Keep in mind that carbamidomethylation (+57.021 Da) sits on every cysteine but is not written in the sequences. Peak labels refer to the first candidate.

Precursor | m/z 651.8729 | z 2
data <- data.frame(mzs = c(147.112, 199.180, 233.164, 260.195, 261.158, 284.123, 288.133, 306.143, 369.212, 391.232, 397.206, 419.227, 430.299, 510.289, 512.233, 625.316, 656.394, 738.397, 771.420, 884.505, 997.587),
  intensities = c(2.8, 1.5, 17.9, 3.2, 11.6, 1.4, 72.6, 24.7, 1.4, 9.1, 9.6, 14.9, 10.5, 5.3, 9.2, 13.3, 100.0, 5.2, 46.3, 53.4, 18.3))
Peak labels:
y6+	656.39
b3-H2O+	288.13
y8+	884.51
y7+	771.42
b3+	306.14
y9+	997.59
internal-FL-CO	233.16
b4+	419.23
internal-FL	261.16
y4+	430.30
internal-PEGL	397.21
a4+	391.23
internal-PEGLI	510.29
y2+	260.20
y1+	147.11
internal-PEG	284.12
Proposed peptides:
1) GTFLIDPEGLIK - 0.99
Modifications: none | Calculated monoisotopic mass: 1301.7231 Da | Precursor mass error: +6.2 ppm | Explained intensity: 93% | Backbone bonds with an ion: 7 of 11 | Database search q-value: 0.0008 | Observed mass: 1301.731 Da

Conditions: Digested with trypsin. Instrument for these spectra: Q Exactive HF.